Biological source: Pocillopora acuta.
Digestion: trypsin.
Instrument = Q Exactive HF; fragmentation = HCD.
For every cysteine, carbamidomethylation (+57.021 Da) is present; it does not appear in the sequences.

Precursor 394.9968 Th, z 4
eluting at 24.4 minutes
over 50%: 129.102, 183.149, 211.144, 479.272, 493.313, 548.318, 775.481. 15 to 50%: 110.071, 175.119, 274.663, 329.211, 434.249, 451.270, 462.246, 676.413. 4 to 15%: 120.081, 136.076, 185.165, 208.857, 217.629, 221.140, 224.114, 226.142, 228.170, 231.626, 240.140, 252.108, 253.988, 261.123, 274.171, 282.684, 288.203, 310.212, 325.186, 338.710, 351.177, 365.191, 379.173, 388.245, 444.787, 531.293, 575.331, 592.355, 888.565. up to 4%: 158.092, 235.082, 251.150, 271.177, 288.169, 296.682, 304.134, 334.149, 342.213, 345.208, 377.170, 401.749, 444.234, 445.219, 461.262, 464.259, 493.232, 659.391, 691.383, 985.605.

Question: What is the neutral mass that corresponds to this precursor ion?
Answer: 1575.958 Da, found by subtracting 1.00728 from the m/z and multiplying the difference by 4.

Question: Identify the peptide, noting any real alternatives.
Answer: KVNHLPLVKPYLR
Chance of being right: 0.99

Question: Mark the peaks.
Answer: 110.07 immonium H; 136.08 immonium Y; 158.09 y1-17; 175.12 y1; 211.14 b2-17; 224.11 internal NH-28; 226.14 y5^3; 228.17 b2; 231.63 b4-17^2; 240.14 b4^2; 251.15 internal HL; 252.11 internal NH; 261.12 internal PY; 271.18 y2-17; 274.66 y4^2; 288.17 b5-17^2; 288.20 y2; 296.68 b5^2; 310.21 internal PLV; 325.19 b3-17; 329.21 y8^3; 338.71 y5^2; 342.21 b3; 345.21 b6^2; 351.18 internal VNH; 365.19 internal NHL; 388.25 y6^2; 401.75 b7^2; 444.79 y7^2; 451.27 y3; 461.26 b4-18; 462.25 b4-17; 464.26 internal VNHL; 479.27 b4; 493.31 y8^2; 531.29 y4-17; 548.32 y4; 575.33 b5-17; 592.36 b5; 659.39 y5-17; 676.41 y5; 775.48 y6; 888.57 y7

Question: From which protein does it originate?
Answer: Clathrin heavy chain (pdam_00013922, A0A3M6UBG5, Pocillopora damicornis), residues 1375 to 1387 (shared; other genes: 1).